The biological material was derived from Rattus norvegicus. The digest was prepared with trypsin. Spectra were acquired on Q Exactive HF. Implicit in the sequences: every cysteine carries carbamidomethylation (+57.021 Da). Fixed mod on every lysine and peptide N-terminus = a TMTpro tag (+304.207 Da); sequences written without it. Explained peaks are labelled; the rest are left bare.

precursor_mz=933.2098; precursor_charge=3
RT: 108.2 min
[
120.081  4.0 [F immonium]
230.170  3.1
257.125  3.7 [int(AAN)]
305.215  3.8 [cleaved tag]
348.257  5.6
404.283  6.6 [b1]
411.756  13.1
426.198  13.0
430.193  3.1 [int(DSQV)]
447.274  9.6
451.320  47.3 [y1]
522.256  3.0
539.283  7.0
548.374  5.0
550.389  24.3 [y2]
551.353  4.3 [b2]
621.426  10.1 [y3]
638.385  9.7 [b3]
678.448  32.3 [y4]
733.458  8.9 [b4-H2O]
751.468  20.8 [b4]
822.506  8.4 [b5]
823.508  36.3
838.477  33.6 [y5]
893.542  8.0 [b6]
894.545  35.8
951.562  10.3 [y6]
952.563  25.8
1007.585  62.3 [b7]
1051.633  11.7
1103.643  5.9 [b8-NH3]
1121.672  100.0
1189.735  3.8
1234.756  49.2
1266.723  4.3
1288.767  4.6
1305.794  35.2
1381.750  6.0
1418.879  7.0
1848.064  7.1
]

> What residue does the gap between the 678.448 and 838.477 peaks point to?
The residue mass of cysteine (C) with carbamidomethylation is 160.031, which matches the gap of 160.029.

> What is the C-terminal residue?
K = lysine.

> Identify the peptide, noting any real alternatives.
VFSLAANLIAIDSQVLCGAVK
Assignment confidence: 0.99
Competing matches: none